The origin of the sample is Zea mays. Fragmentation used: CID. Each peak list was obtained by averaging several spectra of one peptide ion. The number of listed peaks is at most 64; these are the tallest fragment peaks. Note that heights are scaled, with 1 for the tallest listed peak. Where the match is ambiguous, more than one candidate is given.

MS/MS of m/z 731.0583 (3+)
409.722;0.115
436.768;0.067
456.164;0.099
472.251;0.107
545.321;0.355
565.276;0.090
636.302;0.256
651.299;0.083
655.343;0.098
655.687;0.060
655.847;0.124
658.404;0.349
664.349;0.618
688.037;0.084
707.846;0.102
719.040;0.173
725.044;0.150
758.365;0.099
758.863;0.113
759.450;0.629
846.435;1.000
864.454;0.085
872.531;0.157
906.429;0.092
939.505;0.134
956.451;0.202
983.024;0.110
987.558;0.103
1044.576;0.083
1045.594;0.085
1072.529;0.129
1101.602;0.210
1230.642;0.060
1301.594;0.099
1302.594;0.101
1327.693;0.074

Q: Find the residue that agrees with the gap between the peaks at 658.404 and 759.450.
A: Gap of 101.046 observed, consistent with residue mass 101.048 for threonine (T).

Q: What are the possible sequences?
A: EPSPSRPLPEGGDLTLGDLLK [99%]

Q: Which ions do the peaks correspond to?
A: 436.768 y8++, 456.164 int PEGGD, 472.251 b9-H2O++, 545.321 y5+, 565.276 b11-H2O++, 636.302 b6-H2O+, 651.299 b13-H2O++, 655.343 y13-H2O++, 655.687 y19+++, 655.847 y13-H2O++ 13C, 658.404 y6+, 664.349 y13++, 688.037 y20+++, 707.846 b14-H2O++, 725.044 precursor-H2O+++, 758.365 b15-H2O++, 758.863 b15-NH3++, 759.450 y7+, 846.435 b8-H2O+, 864.454 b8+, 872.531 y8+, 939.505 y18++, 983.024 y19++, 987.558 y9+, 1044.576 y10+, 1045.594 y10+ 13C, 1072.529 b10-H2O+, 1101.602 y11+, 1230.642 y12+, 1301.594 b13-H2O+, 1302.594 b13-H2O+ 13C, 1327.693 y13+